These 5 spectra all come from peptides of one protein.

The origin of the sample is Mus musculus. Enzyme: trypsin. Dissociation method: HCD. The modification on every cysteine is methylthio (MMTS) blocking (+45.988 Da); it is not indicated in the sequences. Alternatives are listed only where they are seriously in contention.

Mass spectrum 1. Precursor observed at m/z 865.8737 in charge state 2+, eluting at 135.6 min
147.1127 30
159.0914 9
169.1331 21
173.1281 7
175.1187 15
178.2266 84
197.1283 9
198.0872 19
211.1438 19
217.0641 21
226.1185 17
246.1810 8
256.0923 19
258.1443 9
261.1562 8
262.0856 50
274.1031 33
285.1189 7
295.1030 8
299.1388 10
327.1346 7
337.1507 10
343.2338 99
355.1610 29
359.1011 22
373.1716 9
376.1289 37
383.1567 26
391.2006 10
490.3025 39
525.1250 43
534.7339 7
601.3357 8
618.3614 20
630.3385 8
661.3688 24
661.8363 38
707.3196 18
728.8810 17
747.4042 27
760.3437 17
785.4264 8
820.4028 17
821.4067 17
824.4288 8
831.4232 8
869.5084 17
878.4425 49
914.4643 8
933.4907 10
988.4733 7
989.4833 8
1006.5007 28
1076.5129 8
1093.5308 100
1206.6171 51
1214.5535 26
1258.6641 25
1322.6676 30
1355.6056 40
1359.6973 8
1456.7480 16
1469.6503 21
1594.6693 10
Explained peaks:
mz,ion
147.1127,y1
169.1331,internal-PV-CO
197.1283,internal-PV
198.0872,b2-CH4SO
246.1810,y2
262.0856,b2
343.2338,y3
359.1011,b3-NH3
376.1289,b3
490.3025,y4
525.1250,b4
601.3357,y5-NH3
618.3614,y5
747.4042,y6
878.4425,y7
989.4833,y8-NH3
1006.5007,y8
1076.5129,y9-NH3
1093.5308,y9
1206.6171,y10
1355.6056,y11
1469.6503,y12
Ranking:
1. M[+15.9949]NNCLSQMEQFPVK (prob. 0.99)

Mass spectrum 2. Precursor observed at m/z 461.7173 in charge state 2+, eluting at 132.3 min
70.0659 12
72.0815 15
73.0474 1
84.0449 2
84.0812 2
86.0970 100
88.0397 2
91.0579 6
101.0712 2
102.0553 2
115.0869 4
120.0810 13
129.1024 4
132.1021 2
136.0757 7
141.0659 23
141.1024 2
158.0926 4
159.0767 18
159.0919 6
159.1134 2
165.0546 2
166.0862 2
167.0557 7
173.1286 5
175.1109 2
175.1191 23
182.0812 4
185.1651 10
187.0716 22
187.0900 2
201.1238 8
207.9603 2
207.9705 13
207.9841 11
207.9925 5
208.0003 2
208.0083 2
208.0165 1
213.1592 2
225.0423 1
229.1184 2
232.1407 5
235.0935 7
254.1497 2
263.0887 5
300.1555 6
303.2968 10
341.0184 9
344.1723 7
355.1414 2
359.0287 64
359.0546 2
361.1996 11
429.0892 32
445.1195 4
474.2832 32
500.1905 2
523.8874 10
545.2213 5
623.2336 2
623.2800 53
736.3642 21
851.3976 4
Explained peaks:
mz,ion
86.0970,Imm-L/I
88.0397,Imm-D
158.0926,y1-NH3
159.0767,a2
159.0919,Imm-W
175.1191,y1
187.0716,b2
201.1238,internal-DL-CO
229.1184,internal-DL
235.0935,internal-LC-CO
263.0887,internal-LC
300.1555,b3
344.1723,y2-NH3
361.1996,y2
474.2832,y3
623.2800,y4
736.3642,y5
851.3976,y6
Ranking:
1. ADLCLWR (prob. 0.99)

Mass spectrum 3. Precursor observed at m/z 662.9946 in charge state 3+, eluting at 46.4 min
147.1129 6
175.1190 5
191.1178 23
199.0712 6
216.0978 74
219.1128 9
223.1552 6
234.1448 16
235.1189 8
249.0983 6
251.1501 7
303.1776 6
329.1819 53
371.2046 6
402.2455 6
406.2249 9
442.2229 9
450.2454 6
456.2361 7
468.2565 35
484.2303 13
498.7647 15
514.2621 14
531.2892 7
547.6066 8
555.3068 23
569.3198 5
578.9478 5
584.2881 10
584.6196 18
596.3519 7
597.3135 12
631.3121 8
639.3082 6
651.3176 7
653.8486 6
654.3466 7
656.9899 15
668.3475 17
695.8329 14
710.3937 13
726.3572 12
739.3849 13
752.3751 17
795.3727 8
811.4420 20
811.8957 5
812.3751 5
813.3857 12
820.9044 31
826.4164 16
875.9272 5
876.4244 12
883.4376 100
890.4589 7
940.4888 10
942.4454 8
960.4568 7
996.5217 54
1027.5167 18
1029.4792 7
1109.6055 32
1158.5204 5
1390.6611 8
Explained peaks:
mz,ion
147.1129,y1
191.1178,a2
219.1128,b2
223.1552,internal-HI-CO
234.1448,y2
235.1189,internal-PH
251.1501,internal-HI
371.2046,y3
406.2249,y7²⁺
450.2454,y4-H2O
456.2361,a4
468.2565,y4
484.2303,b4
514.2621,y9²⁺
547.6066,y14³⁺
569.3198,a5
596.3519,y5
597.3135,b5
631.3121,y11²⁺
656.9899,precursor-H2O³⁺
695.8329,y12²⁺
710.3937,y6
726.3572,b6
752.3751,y13²⁺
795.3727,b7-H2O
811.4420,y7
811.8957,y14-H2O²⁺
813.3857,b7
820.9044,y14²⁺
875.9272,y15-H2O²⁺
876.4244,y15-NH3²⁺
940.4888,y8
942.4454,b8-H2O
960.4568,b8
1027.5167,y9
1029.4792,b9-H2O
1158.5204,b10-H2O
1390.6611,y12
Ranking:
1. AFQHIESFSETNKPHSK (prob. 0.99)
Looks chimeric with: SQLLGSAHEVQR (2+), giving y1 175.1190, b2 216.0978, y2 303.1776, b3 329.1819, y3 402.2455, y4 531.2892, y5 668.3475, y6 739.3849, y7 826.4164, y8 883.4376, y9 996.5217, y10 1109.6055

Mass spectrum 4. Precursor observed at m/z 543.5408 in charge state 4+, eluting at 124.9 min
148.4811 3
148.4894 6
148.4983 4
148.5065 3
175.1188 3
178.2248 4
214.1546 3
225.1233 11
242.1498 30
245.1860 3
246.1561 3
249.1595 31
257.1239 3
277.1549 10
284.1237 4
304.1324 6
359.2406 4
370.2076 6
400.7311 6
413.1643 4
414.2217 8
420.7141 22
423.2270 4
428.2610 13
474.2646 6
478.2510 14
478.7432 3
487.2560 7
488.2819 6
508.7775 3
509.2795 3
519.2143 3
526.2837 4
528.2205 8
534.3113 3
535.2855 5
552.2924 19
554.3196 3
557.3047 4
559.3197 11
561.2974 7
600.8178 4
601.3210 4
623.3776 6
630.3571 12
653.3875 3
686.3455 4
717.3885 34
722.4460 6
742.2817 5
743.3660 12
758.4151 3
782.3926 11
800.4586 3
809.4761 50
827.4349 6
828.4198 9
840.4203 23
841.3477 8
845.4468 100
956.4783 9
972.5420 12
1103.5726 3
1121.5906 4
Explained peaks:
mz,ion
175.1188,y1
284.1237,internal-PGE
400.7311,b6²⁺
413.1643,internal-PGEE
420.7141,y8²⁺
428.2610,y4
474.2646,b7²⁺
508.7775,b8-H2O²⁺
509.2795,b8-H2O²⁺ M+1
552.2924,b9-H2O²⁺
554.3196,b4
557.3047,y5
561.2974,b9²⁺
600.8178,b10-H2O²⁺
601.3210,b10-H2O²⁺ M+1
653.3875,b5
686.3455,y6
743.3660,y7
800.4586,b6
840.4203,y8
1103.5726,b9-H2O
1121.5906,b9
Ranking:
1. RFLHVFFSSPLPGEEPVGR (prob. 0.99)

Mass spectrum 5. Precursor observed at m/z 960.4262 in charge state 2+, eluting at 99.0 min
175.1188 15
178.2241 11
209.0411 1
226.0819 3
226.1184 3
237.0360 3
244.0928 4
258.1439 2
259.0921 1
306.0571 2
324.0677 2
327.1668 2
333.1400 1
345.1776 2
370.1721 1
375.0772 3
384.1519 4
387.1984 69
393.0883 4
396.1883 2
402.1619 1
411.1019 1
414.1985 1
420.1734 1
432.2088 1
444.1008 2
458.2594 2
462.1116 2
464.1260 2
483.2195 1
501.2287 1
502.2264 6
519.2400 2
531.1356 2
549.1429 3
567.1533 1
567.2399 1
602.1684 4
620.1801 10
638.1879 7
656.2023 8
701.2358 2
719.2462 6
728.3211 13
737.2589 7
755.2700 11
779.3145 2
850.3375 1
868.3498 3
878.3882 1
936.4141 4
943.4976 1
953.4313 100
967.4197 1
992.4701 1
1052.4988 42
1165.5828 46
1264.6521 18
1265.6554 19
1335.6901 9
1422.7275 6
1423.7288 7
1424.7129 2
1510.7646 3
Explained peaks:
mz,ion
175.1188,y1
209.0411,a2
226.1184,internal-PQ
237.0360,b2
258.1439,internal-SAV
306.0571,b3-H2O
324.0677,b3
333.1400,internal-SSSA
345.1776,internal-SSAV
370.1721,y3-NH3
387.1984,y3
393.0883,b4-H2O
411.1019,b4
502.2264,y4
567.1533,b6-H2O
567.2399,internal-PQPED
638.1879,b7-H2O
656.2023,b7
728.3211,y6
737.2589,b8-H2O
755.2700,b8
850.3375,b9-H2O
868.3498,b9
953.4313,y8
967.4197,b10
1052.4988,y9
1165.5828,y10
1264.6521,y11
1265.6554,y11 M+1
1335.6901,y12
1422.7275,y13
1423.7288,y13 M+1
Ranking:
1. SCSSSSAVIVPQPEDPDR (prob. 0.99)

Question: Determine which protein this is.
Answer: E3 ubiquitin-protein ligase TRIP12 (Trip12, G5E870).